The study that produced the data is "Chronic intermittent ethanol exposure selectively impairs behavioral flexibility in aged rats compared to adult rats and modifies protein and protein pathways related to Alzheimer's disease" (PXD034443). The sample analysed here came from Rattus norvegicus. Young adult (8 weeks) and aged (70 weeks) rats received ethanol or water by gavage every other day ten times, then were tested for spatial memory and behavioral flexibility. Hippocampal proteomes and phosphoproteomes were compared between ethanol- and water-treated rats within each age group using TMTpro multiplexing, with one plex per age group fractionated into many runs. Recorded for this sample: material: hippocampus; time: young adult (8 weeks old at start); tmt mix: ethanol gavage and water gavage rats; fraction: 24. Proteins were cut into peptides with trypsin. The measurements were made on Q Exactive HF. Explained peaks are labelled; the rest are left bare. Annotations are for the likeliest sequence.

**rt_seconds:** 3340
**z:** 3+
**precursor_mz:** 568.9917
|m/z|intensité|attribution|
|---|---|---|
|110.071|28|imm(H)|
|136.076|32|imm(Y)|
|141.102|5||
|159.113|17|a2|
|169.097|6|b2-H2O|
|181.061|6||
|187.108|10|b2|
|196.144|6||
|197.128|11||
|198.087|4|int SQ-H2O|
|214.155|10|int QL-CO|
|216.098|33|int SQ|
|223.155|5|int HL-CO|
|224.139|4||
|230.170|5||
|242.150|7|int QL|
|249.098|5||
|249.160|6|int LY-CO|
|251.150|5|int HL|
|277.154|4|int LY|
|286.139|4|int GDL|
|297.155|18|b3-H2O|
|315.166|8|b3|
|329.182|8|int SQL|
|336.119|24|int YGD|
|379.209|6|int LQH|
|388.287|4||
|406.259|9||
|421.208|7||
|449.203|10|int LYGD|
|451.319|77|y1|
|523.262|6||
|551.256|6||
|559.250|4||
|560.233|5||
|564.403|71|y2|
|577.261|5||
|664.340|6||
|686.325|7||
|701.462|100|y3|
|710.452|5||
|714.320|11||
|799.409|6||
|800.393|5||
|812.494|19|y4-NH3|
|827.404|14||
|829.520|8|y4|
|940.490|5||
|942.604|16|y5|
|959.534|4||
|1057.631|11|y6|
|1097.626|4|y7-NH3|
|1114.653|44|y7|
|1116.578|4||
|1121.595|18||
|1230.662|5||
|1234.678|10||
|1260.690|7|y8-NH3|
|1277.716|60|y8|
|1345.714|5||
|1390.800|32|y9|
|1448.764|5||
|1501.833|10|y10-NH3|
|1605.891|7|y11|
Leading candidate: VSQLYGDLQHLK(+304.21)
Match confidence: 99%
Close rivals: none close
Molecular formula: C71[13C]7H126N18[15N]2O22; Theoretical neutral mass: 1703.9531 Da; Error: +0.1 ppm; Intensity explained: 78%; Protein: Succinate dehydrogenase [ubiquinone] flavoprotein subunit, mitochondrial (Sdha, Q920L2); Order taken from the database: none